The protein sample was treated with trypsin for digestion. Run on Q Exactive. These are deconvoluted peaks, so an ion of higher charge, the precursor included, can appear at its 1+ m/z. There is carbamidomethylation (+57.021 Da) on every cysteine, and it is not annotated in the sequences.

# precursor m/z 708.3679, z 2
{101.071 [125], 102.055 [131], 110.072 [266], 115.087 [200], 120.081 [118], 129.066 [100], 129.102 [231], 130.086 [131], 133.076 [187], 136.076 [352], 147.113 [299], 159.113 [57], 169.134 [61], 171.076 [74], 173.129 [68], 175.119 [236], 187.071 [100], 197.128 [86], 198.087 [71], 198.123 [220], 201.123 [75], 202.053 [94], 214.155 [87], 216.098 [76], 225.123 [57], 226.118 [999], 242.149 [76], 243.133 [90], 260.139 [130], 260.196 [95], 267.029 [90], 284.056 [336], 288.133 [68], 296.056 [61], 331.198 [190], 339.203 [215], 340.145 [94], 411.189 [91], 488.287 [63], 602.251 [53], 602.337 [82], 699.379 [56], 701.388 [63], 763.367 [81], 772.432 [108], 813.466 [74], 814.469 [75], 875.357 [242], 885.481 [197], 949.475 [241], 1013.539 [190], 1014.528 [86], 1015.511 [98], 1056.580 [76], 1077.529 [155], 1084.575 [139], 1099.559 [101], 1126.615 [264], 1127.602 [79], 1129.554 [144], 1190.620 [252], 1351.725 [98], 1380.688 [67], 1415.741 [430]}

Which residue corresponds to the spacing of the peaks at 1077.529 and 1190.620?
The spacing of 113.091 matches leucine or isoleucine (L/I), whose residue mass is 113.084.

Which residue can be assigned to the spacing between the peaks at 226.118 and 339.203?
Observed 113.085, residue mass 113.084, matched to leucine or isoleucine (L/I).

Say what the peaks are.
mz,ion
101.07,Imm-Q
102.06,Imm-E
175.12,y1
198.12,a2
226.12,b2
339.20,b3
488.29,y4
699.38,y6-CH4SO
763.37,y6
885.48,y8-CH4SO
949.48,y8
1013.54,y9-CH4SO
1077.53,y9
1126.62,y10-CH4SO
1190.62,y10

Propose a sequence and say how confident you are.
PQIQSVQM(ox)AIER
Est. probability: 0.99